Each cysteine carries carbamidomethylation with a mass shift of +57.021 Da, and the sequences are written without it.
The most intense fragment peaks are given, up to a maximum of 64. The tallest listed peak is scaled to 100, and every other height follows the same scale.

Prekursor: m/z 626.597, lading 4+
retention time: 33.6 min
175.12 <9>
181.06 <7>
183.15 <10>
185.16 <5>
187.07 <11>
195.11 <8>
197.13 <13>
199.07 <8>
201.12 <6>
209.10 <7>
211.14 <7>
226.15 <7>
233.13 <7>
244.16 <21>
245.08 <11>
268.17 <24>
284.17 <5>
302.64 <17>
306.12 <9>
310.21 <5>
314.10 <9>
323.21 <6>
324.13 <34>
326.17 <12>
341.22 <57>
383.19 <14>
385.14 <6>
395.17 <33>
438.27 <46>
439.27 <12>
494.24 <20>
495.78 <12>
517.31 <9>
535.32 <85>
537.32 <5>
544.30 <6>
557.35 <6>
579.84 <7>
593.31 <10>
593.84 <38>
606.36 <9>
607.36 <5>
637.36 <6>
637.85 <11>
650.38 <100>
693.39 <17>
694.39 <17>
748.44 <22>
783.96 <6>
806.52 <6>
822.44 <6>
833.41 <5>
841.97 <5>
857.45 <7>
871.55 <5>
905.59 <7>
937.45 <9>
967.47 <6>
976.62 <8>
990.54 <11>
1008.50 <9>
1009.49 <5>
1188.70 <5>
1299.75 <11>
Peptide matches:
1) DAHAVVQLRPVLPVADESAPPPPK 99%
Calculated mass: 2502.3595 Da; Cleavages seen: 18 of 23; Source protein: Fragile X mental retardation syndrome (EmuJ_000524600, A0A068Y0H2); Species: Echinococcus multilocularis; Precursor neutral mass: 2502.359 Da; Residues the ladder does not order: D1-A2, Q7-R9, P13-V14, P23-K24
Peak identities: {"183.15": "internal LP-CO", "187.07": "b2", "195.11": "internal PP", "197.13": "internal PV", "209.10": "internal AH", "211.14": "internal LP", "226.15": "y2-H2O", "244.16": "y2", "245.08": "internal DE", "268.17": "y5 2+", "306.12": "b3-H2O", "310.21": "internal PVL", "323.21": "y3-H2O", "324.13": "b3", "341.22": "y3", "383.19": "internal PVAD", "395.17": "b4", "438.27": "y4", "494.24": "b5", "495.78": "b9 2+", "535.32": "y5", "544.30": "b10 2+", "593.31": "b6", "593.84": "b11 2+", "606.36": "y6", "650.38": "b12 2+", "693.39": "y7", "748.44": "b14 2+", "783.96": "b15 2+", "822.44": "y8", "937.45": "y9", "990.54": "b9", "1008.50": "y10", "1299.75": "b12"}

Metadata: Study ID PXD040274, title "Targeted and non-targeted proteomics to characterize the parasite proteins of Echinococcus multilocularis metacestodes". The material is from Echinococcus multilocularis. Experimental condition: material: metacestode vesicle tissue; method: nanoLC C18, Q Exactive, data-dependent label-free. Digestion: trypsin. The fragments were produced by HCD.